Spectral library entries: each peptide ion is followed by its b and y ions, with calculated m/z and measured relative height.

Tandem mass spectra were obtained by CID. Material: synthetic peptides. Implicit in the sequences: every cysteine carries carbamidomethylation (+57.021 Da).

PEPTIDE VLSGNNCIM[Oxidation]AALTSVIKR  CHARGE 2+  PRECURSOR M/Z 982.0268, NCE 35
303.214/43 <y2>
357.213/43 <b4>
416.298/255 <y3>
471.256/43 <b5>
479.806/43 <y9++>
515.366/149 <y4>
553.324/21 <y10++>
585.299/85 <b6>
602.398/277 <y5>
609.866/21 <y11++>
689.881/43 <y12++>
703.446/596 <y6>
745.330/43 <b7>
746.902/170 <y13++>
803.924/106 <y14++>
816.530/745 <y7>
832.435/277 <y15++>
858.414/170 <b8>
875.951/1000 <y16++>
887.567/447 <y8>
894.971/149 <b17++>
932.493/319 <y17++>
958.604/489 <y9>
1005.449/64 <b9>
1076.486/64 <b10>
1105.640/617 <y10>
1147.523/106 <b11>
1218.724/319 <y11>
1260.608/85 <b12>
1361.655/43 <b13>
1378.755/234 <y12>
1492.797/128 <y13>
1547.756/43 <b15>
1663.862/43 <y15>
1788.935/85 <b17>

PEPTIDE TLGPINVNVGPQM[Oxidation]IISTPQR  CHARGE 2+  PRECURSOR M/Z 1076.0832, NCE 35
400.230/284 <y3>
482.297/95 <b5>
501.278/149 <y4>
588.310/351 <y5>
593.816/14 <y10++>
596.340/68 <b6>
622.327/54 <y11++>
671.861/27 <y12++>
695.409/68 <b7>
701.394/162 <y6>
728.882/108 <y13++>
778.417/135 <y14++>
809.452/135 <b8>
814.478/108 <y7>
835.438/108 <y15++>
891.980/203 <y16++>
908.520/446 <b9>
940.507/500 <y17++>
961.514/149 <y8>
965.541/203 <b10>
969.017/338 <y18++>
1025.559/135 <y19++>
1062.594/41 <b11>
1089.572/95 <y9>
1186.625/216 <y10>
1190.653/203 <b12>
1243.646/1000 <y11>
1337.688/162 <b13>
1342.715/297 <y12>
1450.772/54 <b14>
1456.758/473 <y13>
1555.826/81 <y14>
1563.856/203 <b15>
1650.888/81 <b16>
1669.869/135 <y15>
1751.936/108 <b17>
1977.047/41 <b19>

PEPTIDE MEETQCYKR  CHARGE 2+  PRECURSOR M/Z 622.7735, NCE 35
175.119/93 <y1>
261.090/372 <b2>
303.214/233 <y2>
313.658/47 <y4++>
377.687/116 <y5++>
390.133/326 <b3>
428.211/186 <y6++>
466.277/163 <y3>
491.181/116 <b4>
492.732/1000 <y7++>
535.718/349 <b8++>
557.253/558 <y8++>
754.366/302 <y5>
779.270/140 <b6>
855.414/698 <y6>
942.333/70 <b7>
984.457/628 <y7>
1070.428/163 <b8>
1113.499/47 <y8>

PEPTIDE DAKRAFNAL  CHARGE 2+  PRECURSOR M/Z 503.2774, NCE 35
187.071/30 <b2>
203.139/40 <y2>
317.182/20 <y3>
345.190/50 <b6++>
402.212/90 <b7++>
410.245/230 <y7++>
437.730/280 <b8++>
445.764/1000 <y8++>
464.250/30 <y4>
471.267/80 <b4>
542.305/60 <b5>
689.373/140 <b6>
691.389/110 <y6>
803.416/70 <b7>
819.484/30 <y7>
874.453/20 <b8>

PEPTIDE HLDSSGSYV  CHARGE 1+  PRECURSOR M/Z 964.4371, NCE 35
366.177/110 <b3>
453.209/80 <b4>
512.235/30 <y5>
540.241/90 <b5>
597.263/150 <b6>
599.267/30 <y6>
684.295/430 <b7>
714.294/90 <y7>
827.378/70 <y8>
847.358/1000 <b8>

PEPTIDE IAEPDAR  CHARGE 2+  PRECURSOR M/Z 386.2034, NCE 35
175.119/30 <y1>
185.128/590 <b2>
246.156/80 <y2>
294.143/90 <y5++>
314.171/460 <b3>
329.661/20 <y6++>
361.183/30 <y3>
458.236/1000 <y4>
526.251/20 <b5>
587.278/860 <y5>
658.315/180 <y6>

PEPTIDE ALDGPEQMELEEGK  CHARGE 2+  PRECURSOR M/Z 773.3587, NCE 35
300.155/70 <b3>
333.177/110 <y3>
357.177/40 <b4>
454.230/20 <b5>
462.219/200 <y4>
546.747/10 <y9++>
575.304/240 <y5>
583.272/50 <b6>
595.274/260 <y10++>
623.785/410 <y11++>
681.298/1000 <y12++>
704.346/220 <y6>
711.331/110 <b7>
737.840/110 <y13++>
835.387/410 <y7>
842.371/90 <b8>
963.445/180 <y8>
971.414/110 <b9>
1084.498/140 <b10>
1092.488/30 <y9>
1189.541/330 <y10>
1213.541/140 <b11>
1246.562/350 <y11>
1342.583/160 <b12>
1361.589/220 <y12>
1399.605/20 <b13>

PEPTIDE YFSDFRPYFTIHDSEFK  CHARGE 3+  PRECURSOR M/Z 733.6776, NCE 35
294.181/90 <y2>
311.139/50 <b2>
381.674/50 <y6++>
438.217/20 <y7++>
488.740/10 <y8++>
510.256/50 <y4>
513.198/20 <b4>
612.280/20 <b9++>
625.283/70 <y5>
660.266/10 <b5>
662.803/40 <b10++>
692.333/20 <y11++>
719.346/10 <b11++>
762.342/120 <y6>
770.383/20 <y12++>
787.875/50 <b12++>
816.367/20 <b6>
843.917/300 <y13++>
845.388/140 <b13++>
875.426/30 <y7>
888.904/20 <b14++>
901.431/70 <y14++>
944.947/1000 <y15++>
953.426/380 <b15++>
976.473/30 <y8>
1018.481/130 <y16++>
1026.960/60 <b16++>
1223.552/20 <b9>
1324.600/20 <b10>
1437.684/20 <b11>

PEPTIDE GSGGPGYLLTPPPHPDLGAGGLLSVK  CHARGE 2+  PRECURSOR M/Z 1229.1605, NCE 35
673.424/20 <y7>
689.325/10 <b8>
772.381/40 <b16++>
777.936/40 <y16++>
801.483/20 <y9>
802.409/20 <b9>
857.433/10 <b18++>
903.457/90 <b10>
914.567/130 <y10>
941.543/20 <y19++>
1000.510/10 <b11>
1023.075/10 <y20++>
1097.563/10 <b12>
1100.112/40 <y22++>
1126.647/170 <y12>
1128.623/50 <y23++>
1156.108/30 <b25++>
1157.134/40 <y24++>
1263.706/20 <y13>
1331.674/80 <b14>
1360.758/70 <y14>
1457.811/90 <y15>
1543.754/70 <b16>
1554.864/1000 <y16>
1655.911/110 <y17>
1656.838/130 <b17>
1768.996/40 <y18>
1882.080/20 <y19>

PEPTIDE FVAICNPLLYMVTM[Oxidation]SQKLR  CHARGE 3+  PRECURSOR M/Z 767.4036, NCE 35
247.144/30 <b2>
318.181/30 <b3>
431.265/20 <b4>
555.294/10 <y9++>
591.296/10 <b5>
636.826/20 <y10++>
693.368/20 <y11++>
705.339/20 <b6>
749.910/80 <y12++>
798.436/70 <y13++>
855.458/90 <y14++>
879.472/30 <y7>
935.473/480 <y15++>
992.015/250 <y16++>
1027.533/1000 <y17++>
1063.546/10 <b18++>
1077.068/20 <y18++>
1191.623/10 <b10>